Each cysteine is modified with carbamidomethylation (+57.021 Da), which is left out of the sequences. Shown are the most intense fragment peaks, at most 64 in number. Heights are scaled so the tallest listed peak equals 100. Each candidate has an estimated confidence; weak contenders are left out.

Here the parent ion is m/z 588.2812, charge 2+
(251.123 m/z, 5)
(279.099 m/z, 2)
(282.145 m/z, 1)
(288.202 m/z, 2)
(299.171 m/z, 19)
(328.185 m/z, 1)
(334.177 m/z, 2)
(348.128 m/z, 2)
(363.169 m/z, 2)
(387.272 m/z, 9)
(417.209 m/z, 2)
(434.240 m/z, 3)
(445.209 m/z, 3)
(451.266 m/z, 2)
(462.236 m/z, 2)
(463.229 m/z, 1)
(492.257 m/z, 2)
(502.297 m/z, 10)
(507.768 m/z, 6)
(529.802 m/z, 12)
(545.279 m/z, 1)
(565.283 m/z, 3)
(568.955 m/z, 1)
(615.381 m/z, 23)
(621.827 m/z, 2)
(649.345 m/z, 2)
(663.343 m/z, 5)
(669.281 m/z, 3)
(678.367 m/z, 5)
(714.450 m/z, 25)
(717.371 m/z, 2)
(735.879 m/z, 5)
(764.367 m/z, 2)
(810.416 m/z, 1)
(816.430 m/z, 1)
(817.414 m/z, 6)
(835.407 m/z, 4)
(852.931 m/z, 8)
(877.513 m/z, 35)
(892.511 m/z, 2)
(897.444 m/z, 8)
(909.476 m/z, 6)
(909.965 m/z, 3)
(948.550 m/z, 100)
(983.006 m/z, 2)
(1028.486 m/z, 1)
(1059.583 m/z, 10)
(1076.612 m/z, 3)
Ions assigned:
288.20  y2
451.27  y3
663.34  y5
810.42  y6
897.44  y7
1028.49  y8
434.24  y3-NH3
251.12  a2
Top hit: FMSFPDYIR
Confidence in the match: probable, 90%
Mods: none; Chemical formula: C56H78N12O14S; Mass error: -0.2 ppm; Intensity explained: 7%; Bond coverage: 6 of 8; Precursor neutral mass: 1174.548 Da
Further peaks fit a co-eluting peptide: VQAYVLDVLR, 2+, precursor 588.34. Ions: b3 299.17, y3 387.27, b4 462.24, y4 502.30, y5 615.38, y6 714.45, y7 877.51, y8 948.55, y9 1076.61

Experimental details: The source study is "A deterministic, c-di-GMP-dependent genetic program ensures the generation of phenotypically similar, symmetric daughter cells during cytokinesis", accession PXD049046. The origin of the sample is Myxococcus xanthus. The digesting enzyme was trypsin. The spectra come from Orbitrap Exploris 480, and fragmentation was by HCD.